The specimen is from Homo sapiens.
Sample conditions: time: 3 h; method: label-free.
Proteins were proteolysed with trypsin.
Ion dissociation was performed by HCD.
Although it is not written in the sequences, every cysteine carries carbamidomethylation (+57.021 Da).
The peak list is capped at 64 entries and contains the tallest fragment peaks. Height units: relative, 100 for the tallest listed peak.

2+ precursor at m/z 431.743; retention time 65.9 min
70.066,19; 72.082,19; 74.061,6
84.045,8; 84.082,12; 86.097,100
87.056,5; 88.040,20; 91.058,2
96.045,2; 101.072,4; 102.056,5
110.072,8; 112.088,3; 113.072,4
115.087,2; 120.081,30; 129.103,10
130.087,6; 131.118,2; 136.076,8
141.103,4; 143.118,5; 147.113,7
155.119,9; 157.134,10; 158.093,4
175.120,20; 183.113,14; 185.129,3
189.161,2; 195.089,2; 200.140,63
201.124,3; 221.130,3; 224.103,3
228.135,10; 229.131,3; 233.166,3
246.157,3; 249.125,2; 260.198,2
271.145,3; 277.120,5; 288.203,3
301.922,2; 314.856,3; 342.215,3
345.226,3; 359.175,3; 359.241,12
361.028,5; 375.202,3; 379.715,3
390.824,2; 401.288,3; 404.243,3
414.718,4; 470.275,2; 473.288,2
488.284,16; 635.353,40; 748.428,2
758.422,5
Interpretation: NLFELAR
Chance of being right: 70%
Next best: NLFQ[+0.9840]LAR (prob. 20%)
More than one peptide fits the precursor and some of the fragments.
Precursor neutral mass: 861.471 Da
Fragment assignments (best match): 84.05 (E-H2O immonium), 86.10 (L/I immonium), 87.06 (a_1), 102.06 (E immonium), 112.09 (R-NH3 immonium), 120.08 (F immonium), 157.13 (int LA-CO), 158.09 (y_1-NH3), 175.12 (y_1), 185.13 (int LA), 200.14 (a_2), 228.14 (b_2), 229.13 (y_2-NH3), 246.16 (y_2), 249.13 (int FE-CO), 277.12 (int FE), 342.22 (y_3-NH3), 359.24 (y_3), 375.20 (b_3), 470.28 (y_4-H2O), 488.28 (y_4), 635.35 (y_5)